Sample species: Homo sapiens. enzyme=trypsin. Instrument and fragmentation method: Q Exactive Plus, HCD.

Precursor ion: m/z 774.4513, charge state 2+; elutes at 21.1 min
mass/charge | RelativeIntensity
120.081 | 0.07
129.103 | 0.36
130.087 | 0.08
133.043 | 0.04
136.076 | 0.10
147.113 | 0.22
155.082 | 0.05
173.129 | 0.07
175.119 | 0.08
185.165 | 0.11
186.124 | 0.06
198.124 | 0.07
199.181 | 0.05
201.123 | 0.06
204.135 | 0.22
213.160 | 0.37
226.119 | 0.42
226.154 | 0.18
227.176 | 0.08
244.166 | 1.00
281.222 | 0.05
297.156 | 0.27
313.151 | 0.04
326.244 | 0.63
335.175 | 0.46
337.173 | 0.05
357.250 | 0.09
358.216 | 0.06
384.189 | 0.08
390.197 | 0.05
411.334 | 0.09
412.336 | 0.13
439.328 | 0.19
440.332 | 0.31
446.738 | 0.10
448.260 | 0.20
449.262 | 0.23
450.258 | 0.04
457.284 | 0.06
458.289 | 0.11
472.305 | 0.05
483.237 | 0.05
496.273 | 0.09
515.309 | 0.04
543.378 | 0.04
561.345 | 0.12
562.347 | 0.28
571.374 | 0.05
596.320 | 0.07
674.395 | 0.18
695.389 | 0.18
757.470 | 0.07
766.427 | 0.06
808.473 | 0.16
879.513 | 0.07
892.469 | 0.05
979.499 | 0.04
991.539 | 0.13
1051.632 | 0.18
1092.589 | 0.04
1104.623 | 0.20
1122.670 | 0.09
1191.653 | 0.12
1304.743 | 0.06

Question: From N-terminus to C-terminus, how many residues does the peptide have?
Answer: 14 residues in total.

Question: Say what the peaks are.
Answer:
244.166 → y2
326.244 → int(LVI)
129.103 → y1-H2O
297.156 → int(PQA)
147.113 → y1
1051.632 → y9
226.154 → y2-H2O
695.389 → int(PTHFLV)
674.395 → y12²⁺
1191.653 → b11
357.250 → y3
1122.670 → y10
130.087 → y1-NH3
384.189 → int(SPQA)
596.320 → int(PTHFL)
120.081 → imm F
173.129 → a2
201.123 → b2
1304.743 → b12
483.237 → int(PTHF)
1092.589 → b10
979.499 → b9
313.151 → int(SPQ)

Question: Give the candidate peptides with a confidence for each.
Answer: ISPQAPTHFLVIPK (confidence 0.99)

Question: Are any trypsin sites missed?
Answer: Missed sites: 0.